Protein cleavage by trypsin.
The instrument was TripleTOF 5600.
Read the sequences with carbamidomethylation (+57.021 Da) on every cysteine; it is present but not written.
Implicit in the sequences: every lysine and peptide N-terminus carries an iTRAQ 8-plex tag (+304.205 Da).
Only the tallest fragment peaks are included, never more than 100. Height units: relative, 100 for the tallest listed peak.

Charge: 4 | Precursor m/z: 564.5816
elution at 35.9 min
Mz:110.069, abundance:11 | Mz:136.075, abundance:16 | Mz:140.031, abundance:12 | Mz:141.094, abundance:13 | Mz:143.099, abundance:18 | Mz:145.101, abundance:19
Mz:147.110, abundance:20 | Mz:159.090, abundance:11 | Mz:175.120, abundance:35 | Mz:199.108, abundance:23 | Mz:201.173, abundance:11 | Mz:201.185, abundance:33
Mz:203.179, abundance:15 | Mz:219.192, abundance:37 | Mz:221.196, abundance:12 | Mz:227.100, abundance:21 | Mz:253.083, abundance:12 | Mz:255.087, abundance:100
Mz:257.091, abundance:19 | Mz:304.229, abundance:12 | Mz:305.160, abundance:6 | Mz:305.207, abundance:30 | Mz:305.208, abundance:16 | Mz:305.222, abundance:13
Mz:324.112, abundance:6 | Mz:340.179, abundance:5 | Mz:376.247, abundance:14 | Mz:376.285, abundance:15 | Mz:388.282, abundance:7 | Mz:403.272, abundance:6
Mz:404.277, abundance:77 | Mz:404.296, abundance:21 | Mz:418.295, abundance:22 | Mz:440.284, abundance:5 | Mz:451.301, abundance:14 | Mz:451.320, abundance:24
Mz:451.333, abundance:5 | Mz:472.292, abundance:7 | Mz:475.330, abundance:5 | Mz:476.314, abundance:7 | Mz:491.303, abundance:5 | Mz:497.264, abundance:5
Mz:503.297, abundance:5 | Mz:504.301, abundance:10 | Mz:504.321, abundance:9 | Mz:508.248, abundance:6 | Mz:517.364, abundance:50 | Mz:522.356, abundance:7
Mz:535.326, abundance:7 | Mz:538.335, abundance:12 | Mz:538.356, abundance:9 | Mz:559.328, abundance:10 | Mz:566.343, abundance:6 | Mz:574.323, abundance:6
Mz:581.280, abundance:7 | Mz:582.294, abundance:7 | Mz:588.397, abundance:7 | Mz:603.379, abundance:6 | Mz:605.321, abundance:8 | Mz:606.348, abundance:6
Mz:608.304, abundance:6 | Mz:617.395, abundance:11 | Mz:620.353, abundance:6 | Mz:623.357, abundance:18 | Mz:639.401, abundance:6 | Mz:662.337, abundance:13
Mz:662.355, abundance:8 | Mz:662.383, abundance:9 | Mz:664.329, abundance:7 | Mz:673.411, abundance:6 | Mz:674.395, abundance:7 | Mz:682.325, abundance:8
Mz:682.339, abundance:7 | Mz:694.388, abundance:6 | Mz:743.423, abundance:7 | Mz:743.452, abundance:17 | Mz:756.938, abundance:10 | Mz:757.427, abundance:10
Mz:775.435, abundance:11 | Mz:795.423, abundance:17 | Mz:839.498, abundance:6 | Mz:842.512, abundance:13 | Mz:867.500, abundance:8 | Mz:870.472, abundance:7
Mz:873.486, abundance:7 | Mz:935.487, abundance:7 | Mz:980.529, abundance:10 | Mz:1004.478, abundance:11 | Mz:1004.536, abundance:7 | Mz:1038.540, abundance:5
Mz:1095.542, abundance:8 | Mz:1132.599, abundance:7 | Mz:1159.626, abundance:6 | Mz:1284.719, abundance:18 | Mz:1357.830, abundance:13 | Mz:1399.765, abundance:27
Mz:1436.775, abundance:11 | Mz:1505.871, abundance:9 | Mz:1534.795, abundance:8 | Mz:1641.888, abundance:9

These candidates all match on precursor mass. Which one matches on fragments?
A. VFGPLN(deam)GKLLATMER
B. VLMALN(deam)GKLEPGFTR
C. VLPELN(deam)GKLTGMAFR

C (VLPELN(deam)GKLTGMAFR). b and y ions that find a matching peak: 2 for A, 3 for B and 11 for C.

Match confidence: 0.98
Peak annotations: 175.12 y1; 305.16 y2-NH3; 376.29 a1; 404.28 b1; 517.36 b2; 581.28 y5; 664.33 y6-H2O; 682.34 y6; 743.45 b4; 756.94 y11++; 795.42 y7; 1284.72 y9; 1399.77 y10; 1641.89 y12